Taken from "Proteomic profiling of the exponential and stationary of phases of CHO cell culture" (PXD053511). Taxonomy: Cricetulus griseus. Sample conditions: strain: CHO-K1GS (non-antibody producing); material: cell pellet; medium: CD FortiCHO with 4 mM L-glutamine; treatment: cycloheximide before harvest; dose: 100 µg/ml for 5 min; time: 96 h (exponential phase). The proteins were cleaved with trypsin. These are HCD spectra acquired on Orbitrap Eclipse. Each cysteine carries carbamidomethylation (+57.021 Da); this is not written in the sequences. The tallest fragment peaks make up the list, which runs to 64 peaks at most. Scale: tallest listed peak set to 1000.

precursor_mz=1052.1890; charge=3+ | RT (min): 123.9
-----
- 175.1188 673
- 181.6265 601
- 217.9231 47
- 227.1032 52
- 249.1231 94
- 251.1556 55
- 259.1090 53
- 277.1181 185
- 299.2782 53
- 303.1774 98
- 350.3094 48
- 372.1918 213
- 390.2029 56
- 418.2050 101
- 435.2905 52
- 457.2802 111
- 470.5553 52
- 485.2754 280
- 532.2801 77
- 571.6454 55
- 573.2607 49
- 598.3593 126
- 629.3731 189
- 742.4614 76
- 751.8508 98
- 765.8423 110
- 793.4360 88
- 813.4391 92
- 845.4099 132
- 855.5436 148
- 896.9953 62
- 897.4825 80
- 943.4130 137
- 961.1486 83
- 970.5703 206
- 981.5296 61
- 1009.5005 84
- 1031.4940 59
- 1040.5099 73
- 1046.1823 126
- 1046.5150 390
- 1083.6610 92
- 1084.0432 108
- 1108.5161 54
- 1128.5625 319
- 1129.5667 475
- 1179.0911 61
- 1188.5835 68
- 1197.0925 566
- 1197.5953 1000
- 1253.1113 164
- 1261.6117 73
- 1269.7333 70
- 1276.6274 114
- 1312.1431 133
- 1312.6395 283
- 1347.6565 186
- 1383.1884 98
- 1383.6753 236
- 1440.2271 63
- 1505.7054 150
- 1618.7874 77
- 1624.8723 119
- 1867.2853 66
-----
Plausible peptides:
#1 EFLAATEPEPAPAPAPEEWLDILGNGLLR plus a calcium ion in place of two protons (+37.947 Da), site not determined 0.90
Fragment assignments: 175.1188: y1 +R, 629.3731: y6, 742.4614: y7 +L, 855.5436: y8 +I, 970.5703: y9 +D, 1083.6610: y10 +L, 1269.7333: y11 +W, 1624.8723: y14 +PEE, 896.9953: y16(2+) +PA, 1197.0925: y22(2+), 1261.6117: y23(2+) +E, 1312.1431: y24(2+) +T, 1347.6565: y25(2+) +A, 1383.1884: y26(2+) +A, 277.1181: b2 +EF, 390.2029: b3 +L, 532.2801: b5 +AA, 1188.5835: y22-NH3(2+), 1253.1113: y23-NH3(2+), 259.1090: b2-H2O, 372.1918: b3-H2O, 249.1231: a2, 1046.1823: precursor-H2O(3+), 1046.5150: precursor-NH3(3+), 227.1032: int(EP), 1197.5953: y22(2+) isotope, 1312.6395: y24(2+) isotope